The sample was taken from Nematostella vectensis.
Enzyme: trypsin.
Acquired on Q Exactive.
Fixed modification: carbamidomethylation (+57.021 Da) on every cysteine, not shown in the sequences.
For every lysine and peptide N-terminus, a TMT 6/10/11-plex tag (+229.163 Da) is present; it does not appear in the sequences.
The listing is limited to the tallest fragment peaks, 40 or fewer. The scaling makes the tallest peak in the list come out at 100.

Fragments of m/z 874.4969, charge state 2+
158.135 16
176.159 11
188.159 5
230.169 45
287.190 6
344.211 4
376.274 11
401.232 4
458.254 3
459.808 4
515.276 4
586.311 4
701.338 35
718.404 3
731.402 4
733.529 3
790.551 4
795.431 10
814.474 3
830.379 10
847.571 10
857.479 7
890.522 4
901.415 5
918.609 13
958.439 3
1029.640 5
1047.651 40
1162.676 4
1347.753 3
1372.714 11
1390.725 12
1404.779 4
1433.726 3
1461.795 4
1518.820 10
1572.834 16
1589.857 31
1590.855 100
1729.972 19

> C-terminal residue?
Lysine, K.

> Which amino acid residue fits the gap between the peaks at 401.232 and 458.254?
The gap is 57.022, which matches glycine (G), residue mass 57.021.

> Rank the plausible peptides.
GGGGGADEAGGKK
Confidence in the match: 99%

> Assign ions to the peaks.
y1 at 376.27; y2 at 733.53; y3 at 790.55; y4 at 847.57; y5 at 918.61; y6 at 1047.65; y7 at 1162.68; y10 at 1347.75; y11 at 1404.78; y12 at 1461.80; y12 2+ at 731.40; b1 at 287.19; b2 at 344.21; b3 at 401.23; b4 at 458.25; b5 at 515.28; b6 at 586.31; b7 at 701.34; b8 at 830.38; b9 at 901.42; b10 at 958.44; b12 at 1372.71; y6-H2O at 1029.64; tag ion at 230.17

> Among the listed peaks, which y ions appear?
y1, y2, y3, y4, y5, y6, y7, y10, y11 and y12.